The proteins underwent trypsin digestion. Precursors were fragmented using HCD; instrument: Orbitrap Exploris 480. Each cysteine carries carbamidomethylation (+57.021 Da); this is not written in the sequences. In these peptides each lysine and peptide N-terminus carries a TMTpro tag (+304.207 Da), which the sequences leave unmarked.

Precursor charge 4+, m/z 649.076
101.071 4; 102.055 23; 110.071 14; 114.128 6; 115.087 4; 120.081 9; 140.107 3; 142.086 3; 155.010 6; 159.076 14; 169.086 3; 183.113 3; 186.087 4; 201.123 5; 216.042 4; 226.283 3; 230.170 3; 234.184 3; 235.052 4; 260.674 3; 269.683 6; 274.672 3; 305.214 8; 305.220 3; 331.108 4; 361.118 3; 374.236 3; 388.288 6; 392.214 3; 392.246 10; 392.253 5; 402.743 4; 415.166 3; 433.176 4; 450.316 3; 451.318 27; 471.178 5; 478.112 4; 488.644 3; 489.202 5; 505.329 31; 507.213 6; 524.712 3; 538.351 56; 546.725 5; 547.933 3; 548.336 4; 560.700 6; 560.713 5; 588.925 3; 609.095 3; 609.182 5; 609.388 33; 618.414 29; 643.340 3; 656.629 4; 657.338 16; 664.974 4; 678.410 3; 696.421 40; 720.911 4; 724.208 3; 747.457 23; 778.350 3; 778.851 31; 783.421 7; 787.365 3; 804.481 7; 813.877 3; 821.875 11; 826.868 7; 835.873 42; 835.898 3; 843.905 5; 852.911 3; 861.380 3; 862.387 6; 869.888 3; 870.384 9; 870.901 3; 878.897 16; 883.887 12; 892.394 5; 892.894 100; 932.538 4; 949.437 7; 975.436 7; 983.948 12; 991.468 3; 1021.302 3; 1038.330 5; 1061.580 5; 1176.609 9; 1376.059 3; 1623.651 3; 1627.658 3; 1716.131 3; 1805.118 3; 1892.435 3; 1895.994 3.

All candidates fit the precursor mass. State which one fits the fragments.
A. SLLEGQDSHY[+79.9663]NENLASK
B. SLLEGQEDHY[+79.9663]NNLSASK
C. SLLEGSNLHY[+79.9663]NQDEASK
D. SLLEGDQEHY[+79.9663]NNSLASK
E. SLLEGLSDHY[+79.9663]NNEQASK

Best fit: B
Matched b and y ions by option: 10 for A, 18 for B, 10 for C, 14 for D and 9 for E.

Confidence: confident, 99%
Assignments: immonium Q at 101.071, immonium E at 102.055, immonium H at 110.071, int(SA) at 159.076, int(LS-H2O) at 183.113, int(GQ) at 186.087, int(LS) at 201.123, immonium Y(ph) at 216.042, y2-H2O²⁺ at 260.674, y2²⁺ at 269.683, cleaved tag at 305.214, b1 at 392.246, y1 at 451.318, b2 at 505.329, y2 at 538.351, int(HY[+79.9663]NN) at 609.182, y3 at 609.388, b3 at 618.414, b9²⁺ at 657.338, y4-H2O at 678.410, y4 at 696.421, b4 at 747.457, b10²⁺ at 778.851, b5 at 804.481, b11-H2O²⁺ at 826.868, b11²⁺ at 835.873, b12-H2O²⁺ at 883.887, b12²⁺ at 892.894, b6 at 932.538, b13²⁺ at 949.437, b14-H2O²⁺ at 983.948, b7 at 1061.580, b8 at 1176.609